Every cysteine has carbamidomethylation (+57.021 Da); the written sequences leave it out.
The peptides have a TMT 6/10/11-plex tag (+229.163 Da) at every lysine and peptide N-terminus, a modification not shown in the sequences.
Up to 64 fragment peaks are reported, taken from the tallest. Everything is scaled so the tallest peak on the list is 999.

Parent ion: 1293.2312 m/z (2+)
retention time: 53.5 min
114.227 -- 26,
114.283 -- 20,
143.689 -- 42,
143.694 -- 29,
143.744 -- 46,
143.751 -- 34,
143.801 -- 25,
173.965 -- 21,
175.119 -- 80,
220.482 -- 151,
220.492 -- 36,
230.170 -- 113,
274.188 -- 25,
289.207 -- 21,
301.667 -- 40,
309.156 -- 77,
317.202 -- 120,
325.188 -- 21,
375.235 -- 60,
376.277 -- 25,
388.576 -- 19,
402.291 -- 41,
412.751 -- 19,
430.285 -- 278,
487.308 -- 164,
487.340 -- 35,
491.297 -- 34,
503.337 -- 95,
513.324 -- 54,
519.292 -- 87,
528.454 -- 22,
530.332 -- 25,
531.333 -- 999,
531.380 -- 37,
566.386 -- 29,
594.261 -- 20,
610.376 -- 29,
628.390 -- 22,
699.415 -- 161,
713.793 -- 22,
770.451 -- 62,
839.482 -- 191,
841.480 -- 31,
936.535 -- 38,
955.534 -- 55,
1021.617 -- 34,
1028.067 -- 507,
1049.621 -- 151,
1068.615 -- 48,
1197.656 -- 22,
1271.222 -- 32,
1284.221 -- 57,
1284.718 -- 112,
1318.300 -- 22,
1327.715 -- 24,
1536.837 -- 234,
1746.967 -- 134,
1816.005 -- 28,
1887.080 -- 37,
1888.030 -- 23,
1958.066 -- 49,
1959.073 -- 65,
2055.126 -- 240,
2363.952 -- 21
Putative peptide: SLTPPNPLPLEELGGAAPQVTVR [confident, 99%]
Mods: only the fixed ones | Elemental formula: C113[13C]4H194N29[15N]O35 | Precursor mass error: +2.0 ppm | Share of listed intensity explained: 80% | Precursor neutral mass: 2584.448 Da
Annotated peaks: 175.119 = y1, 274.188 = y2, 375.235 = y3, 699.415 = y6, 770.451 = y7, 841.480 = y8, 955.534 = y10, 1068.615 = y11, 1197.656 = y12, 1536.837 = y15, 1746.967 = y17, 1958.066 = y19, 2055.126 = y20, 1028.067 = y20++, 317.202 = b1, 430.285 = b2, 531.333 = b3, 628.390 = b4, 839.482 = b6, 936.535 = b7, 1049.621 = b8, 1816.005 = b16, 513.324 = b3-H2O, 610.376 = b4-H2O, 289.207 = a1, 402.291 = a2, 503.337 = a3, 1021.617 = a8, 1284.221 = precursor-H2O++, 1284.718 = precursor-NH3++, 309.156 = int(PPN), 325.188 = int(NPL), 519.292 = int(PPNPL), 230.170 = tag ion, 1959.073 = y19 isotope

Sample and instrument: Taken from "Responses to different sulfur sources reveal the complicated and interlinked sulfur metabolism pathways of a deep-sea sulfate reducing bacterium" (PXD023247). Sample: Oceanidesulfovibrio marinus. The sample: run type: fraction series; strain: CS1; material: cells. Proteolysis was carried out with trypsin. Instrument: Q Exactive Plus, HCD.